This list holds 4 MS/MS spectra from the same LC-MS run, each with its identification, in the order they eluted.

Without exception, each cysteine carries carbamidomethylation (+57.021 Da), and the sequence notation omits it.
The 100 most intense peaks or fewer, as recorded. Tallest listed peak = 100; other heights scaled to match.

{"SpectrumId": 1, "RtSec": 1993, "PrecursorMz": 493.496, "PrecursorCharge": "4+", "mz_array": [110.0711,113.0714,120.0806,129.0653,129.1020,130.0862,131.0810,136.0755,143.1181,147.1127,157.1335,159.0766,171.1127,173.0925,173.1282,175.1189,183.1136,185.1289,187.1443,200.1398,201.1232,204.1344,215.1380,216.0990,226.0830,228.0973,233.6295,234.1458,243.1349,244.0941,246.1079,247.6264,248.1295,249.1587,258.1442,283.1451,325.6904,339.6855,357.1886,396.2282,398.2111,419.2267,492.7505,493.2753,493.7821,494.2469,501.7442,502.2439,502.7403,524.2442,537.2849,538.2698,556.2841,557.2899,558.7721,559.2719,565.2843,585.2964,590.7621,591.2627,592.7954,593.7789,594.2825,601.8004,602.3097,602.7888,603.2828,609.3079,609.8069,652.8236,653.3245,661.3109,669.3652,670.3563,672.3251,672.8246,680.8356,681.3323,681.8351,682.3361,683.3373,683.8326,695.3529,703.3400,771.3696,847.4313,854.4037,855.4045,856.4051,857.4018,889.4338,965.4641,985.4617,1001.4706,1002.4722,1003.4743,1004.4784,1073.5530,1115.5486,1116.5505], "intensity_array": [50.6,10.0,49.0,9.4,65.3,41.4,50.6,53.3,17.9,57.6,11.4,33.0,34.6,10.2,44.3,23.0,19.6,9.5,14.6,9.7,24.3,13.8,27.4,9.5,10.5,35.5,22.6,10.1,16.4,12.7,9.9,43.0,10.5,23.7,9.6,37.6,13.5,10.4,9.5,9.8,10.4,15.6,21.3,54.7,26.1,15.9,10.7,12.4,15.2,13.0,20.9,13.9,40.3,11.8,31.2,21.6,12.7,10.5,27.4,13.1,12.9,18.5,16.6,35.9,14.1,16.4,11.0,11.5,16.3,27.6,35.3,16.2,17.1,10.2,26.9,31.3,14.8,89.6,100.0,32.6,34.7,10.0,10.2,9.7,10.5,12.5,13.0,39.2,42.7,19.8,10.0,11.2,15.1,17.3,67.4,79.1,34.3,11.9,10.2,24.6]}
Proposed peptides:
#1 REAHAILPM(+15.99)QFHSFDR 90%
Mods: oxidation on M9 | Chemical formula: C87H131N27O24S
Labelled peaks:
110.07 imm. H
120.08 imm. F
247.63 b4++
283.15 b5++
590.76 y9++
175.12 y1
537.28 a5
661.31 y5
591.26 y9++ isotope
524.24 y4
565.28 b5
248.13 b4++ isotope
339.69 b6++
396.23 b7++
357.19 b3

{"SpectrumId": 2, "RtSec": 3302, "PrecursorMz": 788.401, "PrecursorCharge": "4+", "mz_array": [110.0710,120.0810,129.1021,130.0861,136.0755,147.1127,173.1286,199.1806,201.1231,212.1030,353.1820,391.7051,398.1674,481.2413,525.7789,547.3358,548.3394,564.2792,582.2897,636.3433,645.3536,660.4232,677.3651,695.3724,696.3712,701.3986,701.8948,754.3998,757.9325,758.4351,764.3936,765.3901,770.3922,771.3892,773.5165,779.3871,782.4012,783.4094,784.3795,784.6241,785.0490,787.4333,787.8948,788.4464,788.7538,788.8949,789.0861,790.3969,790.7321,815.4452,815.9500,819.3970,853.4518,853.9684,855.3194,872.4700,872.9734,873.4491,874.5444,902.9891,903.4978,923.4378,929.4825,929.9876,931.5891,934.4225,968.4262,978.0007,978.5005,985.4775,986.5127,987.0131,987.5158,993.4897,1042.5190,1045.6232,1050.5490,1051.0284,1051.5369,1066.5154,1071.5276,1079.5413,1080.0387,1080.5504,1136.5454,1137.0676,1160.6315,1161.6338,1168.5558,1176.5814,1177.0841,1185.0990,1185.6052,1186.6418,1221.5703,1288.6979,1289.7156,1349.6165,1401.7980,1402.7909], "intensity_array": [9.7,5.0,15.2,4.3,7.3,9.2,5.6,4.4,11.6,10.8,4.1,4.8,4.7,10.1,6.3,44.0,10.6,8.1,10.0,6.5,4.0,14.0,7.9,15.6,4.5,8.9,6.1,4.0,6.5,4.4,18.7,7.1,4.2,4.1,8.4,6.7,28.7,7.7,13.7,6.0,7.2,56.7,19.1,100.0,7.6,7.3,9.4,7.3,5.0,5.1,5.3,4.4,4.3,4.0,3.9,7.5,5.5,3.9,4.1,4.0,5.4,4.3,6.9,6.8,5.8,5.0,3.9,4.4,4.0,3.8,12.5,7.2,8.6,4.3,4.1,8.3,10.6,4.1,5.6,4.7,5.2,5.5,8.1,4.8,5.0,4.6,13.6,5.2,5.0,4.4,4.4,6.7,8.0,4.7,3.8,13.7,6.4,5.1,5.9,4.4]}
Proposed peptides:
#1 PGPTQTLSPNGENNNDIIQDNGTIIPFRK 99%
Mods: none | Chemical formula: C135H216N40O47
Labelled peaks:
547.34 y4
782.40 b8
764.39 b8-H2O
695.37 b7
129.10 y1-H2O
660.42 y5
1288.70 y11
1160.63 y10
986.51 y17++
201.12 LS internal
212.10 PN internal
548.34 y4 isotope
481.24 b5
582.29 b6
147.11 y1
701.40 y12++
987.52 y17++ 2nd isotope
773.52 y6
1045.62 y9
564.28 b6-H2O
1080.04 y19++ isotope
1185.61 y21++ isotope
677.37 b7-H2O
783.41 b8 isotope
872.47 y15++
790.40 y21+++
987.01 y17++ isotope
765.39 b8-H2O isotope
929.48 y16++
929.99 y16++ isotope
1185.10 y21++
636.34 y11-NH3++
757.93 y13++
701.89 y12++ isotope
1401.80 y12
931.59 y8
1051.54 y18++ isotope
173.13 LS-CO internal
872.97 y15++ isotope
1079.54 y19++
815.95 y14++ isotope
1161.63 y10 isotope
815.45 y14++
1136.55 y20++
120.08 imm. F
790.73 y21+++ isotope
398.17 PNGE internal
696.37 b7 isotope
758.44 y13++ isotope
1402.79 y12 isotope
1177.08 y21-NH3++ isotope
1176.58 y21-NH3++
978.00 y17-NH3++
819.40 y22+++
130.09 y1-NH3
993.49 b10
353.18 b4
874.54 y7
1051.03 y18++
1042.52 y18-NH3++
978.50 y17-NH3++ isotope

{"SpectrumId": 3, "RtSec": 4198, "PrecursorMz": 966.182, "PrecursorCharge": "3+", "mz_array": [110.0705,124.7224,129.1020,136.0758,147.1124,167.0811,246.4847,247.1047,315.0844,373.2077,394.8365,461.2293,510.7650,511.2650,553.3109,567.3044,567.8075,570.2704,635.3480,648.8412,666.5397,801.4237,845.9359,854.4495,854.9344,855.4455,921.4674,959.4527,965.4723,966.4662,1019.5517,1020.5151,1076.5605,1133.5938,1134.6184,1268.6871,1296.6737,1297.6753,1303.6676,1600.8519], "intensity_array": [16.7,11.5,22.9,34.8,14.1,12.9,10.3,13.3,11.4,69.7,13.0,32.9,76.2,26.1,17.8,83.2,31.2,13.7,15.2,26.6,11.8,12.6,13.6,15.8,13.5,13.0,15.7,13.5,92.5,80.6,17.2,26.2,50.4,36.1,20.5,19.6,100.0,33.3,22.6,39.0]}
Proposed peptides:
#1 TLSHRNPDVLYPSLNIGSFDLAIPEK 90%
Mods: none | Chemical formula: C131H206N34O40
Labelled peaks:
1296.67 b11
567.30 b10++
510.77 b9++
373.21 y3
1076.56 y10
1600.85 y15
1133.59 b10
136.08 imm. Y
1297.68 b11 isotope
461.23 b8++
567.81 b10++ isotope
648.84 b11++
1020.52 b9
511.27 b9++ isotope
129.10 y1-H2O
1303.67 y12
1019.55 y9
110.07 imm. H
854.45 b15++
921.47 b8
147.11 y1
845.94 b15-NH3++

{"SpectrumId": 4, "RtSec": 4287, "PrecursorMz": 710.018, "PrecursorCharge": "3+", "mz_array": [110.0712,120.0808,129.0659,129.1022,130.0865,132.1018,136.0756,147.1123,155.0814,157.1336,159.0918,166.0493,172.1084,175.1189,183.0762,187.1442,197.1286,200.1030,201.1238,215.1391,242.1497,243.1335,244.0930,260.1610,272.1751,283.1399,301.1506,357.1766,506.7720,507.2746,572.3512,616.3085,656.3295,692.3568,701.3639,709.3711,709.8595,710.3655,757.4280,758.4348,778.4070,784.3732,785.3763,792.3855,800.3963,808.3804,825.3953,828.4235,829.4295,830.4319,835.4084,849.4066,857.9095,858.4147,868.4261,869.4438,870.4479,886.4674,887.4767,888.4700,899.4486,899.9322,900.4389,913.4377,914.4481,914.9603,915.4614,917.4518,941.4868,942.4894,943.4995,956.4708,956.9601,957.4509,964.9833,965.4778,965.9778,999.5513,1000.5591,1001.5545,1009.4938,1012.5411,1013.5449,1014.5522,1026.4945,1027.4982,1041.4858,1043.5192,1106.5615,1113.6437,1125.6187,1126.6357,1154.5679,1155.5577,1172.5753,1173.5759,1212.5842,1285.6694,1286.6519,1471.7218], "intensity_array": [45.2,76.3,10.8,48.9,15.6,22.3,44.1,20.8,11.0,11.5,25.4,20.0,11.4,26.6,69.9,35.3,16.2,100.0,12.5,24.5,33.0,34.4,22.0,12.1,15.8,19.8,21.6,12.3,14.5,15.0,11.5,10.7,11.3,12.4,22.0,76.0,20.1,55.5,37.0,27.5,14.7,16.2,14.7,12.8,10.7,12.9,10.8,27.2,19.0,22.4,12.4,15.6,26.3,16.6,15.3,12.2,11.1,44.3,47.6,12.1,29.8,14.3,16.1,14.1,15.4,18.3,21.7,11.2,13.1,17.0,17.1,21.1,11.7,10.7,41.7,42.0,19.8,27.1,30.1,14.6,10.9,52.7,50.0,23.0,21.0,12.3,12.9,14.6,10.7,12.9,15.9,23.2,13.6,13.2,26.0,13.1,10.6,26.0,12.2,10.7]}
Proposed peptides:
#1 AQTLDQWLEQHKGDFAQL 99%
Mods: none | Chemical formula: C95H142N26O30
Labelled peaks:
200.10 b2
120.08 imm. F
183.08 b2-NH3
110.07 imm. H
965.48 y16++ isotope
964.98 y16++
243.13 y2-NH3
242.15 y2-H2O
899.45 b15++
857.91 y14++
1172.58 y10
1285.67 y11
159.09 imm. W
132.10 y1
301.15 b3
956.47 b8
1026.49 y9-NH3
965.98 y16++ 2nd isotope
283.14 b3-H2O
858.41 y14++ isotope
849.41 y14-NH3++
914.45 y15++
778.41 y7
1043.52 y9
1154.57 y10-H2O
1173.58 y10 isotope
357.18 LDQ internal
1027.50 y9-NH3 isotope
260.16 y2
172.11 a2
825.40 b7-H2O
800.40 y13++
1471.72 y12

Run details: The study covers Homo sapiens and Mus musculus. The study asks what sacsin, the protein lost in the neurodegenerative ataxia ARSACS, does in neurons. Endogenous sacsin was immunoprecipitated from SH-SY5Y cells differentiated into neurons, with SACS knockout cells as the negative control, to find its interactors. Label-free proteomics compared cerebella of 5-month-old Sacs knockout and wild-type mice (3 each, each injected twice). The sample: strain: C57BL/6; material: cerebellum; genotype: Sacs knockout; extract: whole tissue lysate (8 M urea); method: Orbitrap Exploris 480. Proteins were cut into peptides with trypsin. Fragmented using HCD.